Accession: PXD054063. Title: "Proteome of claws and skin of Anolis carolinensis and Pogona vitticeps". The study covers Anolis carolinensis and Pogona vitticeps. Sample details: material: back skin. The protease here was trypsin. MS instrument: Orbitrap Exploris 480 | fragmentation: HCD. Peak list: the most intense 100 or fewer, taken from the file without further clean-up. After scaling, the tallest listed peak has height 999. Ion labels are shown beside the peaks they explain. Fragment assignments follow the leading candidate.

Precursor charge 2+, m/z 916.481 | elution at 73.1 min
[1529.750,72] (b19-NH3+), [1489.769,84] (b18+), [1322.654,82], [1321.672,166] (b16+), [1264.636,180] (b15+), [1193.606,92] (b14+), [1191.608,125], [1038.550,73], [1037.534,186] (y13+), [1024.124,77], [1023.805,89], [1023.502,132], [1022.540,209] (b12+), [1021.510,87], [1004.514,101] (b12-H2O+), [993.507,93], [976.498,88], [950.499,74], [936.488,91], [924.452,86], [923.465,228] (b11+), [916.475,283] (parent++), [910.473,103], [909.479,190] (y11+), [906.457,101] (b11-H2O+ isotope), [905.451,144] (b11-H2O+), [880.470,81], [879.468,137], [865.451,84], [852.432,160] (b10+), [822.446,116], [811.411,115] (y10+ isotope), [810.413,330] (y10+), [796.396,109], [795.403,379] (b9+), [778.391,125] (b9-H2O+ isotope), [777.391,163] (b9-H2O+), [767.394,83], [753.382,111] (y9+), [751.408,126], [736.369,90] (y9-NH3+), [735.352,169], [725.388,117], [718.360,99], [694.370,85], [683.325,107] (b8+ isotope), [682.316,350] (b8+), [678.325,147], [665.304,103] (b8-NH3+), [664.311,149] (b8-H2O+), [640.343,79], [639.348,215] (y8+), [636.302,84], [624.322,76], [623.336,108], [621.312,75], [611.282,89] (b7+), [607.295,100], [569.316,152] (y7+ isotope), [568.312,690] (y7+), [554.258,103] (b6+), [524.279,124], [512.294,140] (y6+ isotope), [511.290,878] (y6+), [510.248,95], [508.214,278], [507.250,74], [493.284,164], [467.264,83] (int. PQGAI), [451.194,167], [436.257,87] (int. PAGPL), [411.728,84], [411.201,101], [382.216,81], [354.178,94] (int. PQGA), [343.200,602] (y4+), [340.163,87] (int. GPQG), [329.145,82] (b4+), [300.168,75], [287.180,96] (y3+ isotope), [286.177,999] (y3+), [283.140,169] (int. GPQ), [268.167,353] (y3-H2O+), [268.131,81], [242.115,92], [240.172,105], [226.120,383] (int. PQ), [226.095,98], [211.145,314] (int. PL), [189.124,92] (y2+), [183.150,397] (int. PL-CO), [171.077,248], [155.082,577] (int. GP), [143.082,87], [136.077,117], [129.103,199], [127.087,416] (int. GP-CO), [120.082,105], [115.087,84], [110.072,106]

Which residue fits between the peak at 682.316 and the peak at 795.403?
The residue matching the gap of 113.087 is leucine or isoleucine (L/I), residue mass 113.084.

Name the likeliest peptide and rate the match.
GDVGPQGAIGAVGNAGPAGPLG - 0.90

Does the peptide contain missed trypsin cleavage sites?
Count: 0.

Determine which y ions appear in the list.
y2, y3, y4, y6, y7, y8, y9, y10, y11 and y13.

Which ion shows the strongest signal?
Ion y3+ is the peak at m/z 286.177: the last 3 residues (PLG), charge 1+.